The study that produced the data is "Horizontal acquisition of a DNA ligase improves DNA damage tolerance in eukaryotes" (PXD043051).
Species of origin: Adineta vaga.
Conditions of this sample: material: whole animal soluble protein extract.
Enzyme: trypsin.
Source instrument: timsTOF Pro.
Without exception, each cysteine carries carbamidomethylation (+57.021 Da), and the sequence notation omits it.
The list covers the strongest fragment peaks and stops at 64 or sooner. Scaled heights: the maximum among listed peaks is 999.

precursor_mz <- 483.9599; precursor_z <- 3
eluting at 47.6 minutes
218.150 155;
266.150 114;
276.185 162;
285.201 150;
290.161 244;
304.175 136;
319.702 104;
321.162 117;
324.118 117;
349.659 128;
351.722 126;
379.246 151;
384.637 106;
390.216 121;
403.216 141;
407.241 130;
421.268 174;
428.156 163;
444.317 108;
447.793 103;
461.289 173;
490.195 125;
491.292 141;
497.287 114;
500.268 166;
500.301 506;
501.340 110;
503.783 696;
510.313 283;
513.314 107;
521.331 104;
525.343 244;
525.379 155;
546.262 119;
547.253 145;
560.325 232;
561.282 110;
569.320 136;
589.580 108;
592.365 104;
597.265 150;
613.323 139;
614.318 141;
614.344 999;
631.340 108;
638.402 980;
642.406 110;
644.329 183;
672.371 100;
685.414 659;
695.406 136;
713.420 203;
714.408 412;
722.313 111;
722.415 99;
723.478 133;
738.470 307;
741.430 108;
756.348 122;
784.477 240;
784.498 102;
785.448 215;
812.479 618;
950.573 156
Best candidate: RFPVNVVHGLLAK
Match probability: 0.99
Mass error: -2.6 ppm
Matched intensity: 46%
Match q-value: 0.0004
Neutral mass: 1448.858 Da
Order taken from the database: R1-F2, P3-V4, A12-K13
Assigned peaks: b5 (614.344); y6 (638.402); b9(2+) (503.783); a6 (685.414); b7 (812.479); b4 (500.301); b10(2+) (560.325); b6 (713.420); a2 (276.185); y9 (950.573); y2 (218.150); b2 (304.175); b6-18 (695.406); internal VHGL (407.241); y5 (501.340); y4 (444.317); y6(2+) (319.702)